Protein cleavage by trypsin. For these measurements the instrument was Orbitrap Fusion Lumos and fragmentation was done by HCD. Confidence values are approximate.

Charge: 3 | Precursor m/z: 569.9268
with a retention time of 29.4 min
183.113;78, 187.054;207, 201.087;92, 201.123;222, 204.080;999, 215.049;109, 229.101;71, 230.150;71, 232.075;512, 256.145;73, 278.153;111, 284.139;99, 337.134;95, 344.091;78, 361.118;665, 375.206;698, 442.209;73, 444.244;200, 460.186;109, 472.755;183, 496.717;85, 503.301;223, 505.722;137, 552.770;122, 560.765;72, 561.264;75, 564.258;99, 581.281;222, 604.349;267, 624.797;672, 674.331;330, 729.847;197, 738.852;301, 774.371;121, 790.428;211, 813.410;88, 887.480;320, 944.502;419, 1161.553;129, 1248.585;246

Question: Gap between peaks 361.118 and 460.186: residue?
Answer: The peaks are 99.068 apart, matching valine (V) with residue mass 99.068.

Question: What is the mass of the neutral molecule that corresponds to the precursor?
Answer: Evaluating 3 × (m/z − 1.00728) gives 1706.759 Da.

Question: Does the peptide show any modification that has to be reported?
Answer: Yes - carbamidomethylation on C1 and carbamidomethylation on C7.

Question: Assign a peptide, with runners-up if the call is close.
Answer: C[Carbamidomethyl]AEVSGC[Carbamidomethyl]GPWTKPMK
Match probability: 99%

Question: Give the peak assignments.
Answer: 278.153 = y2 | 375.206 = y3 | 503.301 = y4 | 604.349 = y5 | 790.428 = y6 | 887.480 = y7 | 444.244 = y7++ | 944.502 = y8 | 472.755 = y8++ | 552.770 = y9++ | 1161.553 = y10 | 581.281 = y10++ | 1248.585 = y11 | 624.797 = y11++ | 674.331 = y12++ | 738.852 = y13++ | 774.371 = y14++ | 232.075 = b2 | 361.118 = b3 | 460.186 = b4 | 729.847 = y13-H2O++ | 204.080 = a2 | 201.087 = int(AE) | 229.101 = int(PM) | 230.150 = int(TK) | 256.145 = int(PW-CO) | 284.139 = int(PW) | 442.209 = int(GPWT)

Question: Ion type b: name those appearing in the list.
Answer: b2, b3 and b4.

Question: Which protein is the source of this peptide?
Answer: Calnexin-like protein (CTHT_0053590, G0SBH4, Chaetomium thermophilum), residues 349 to 363.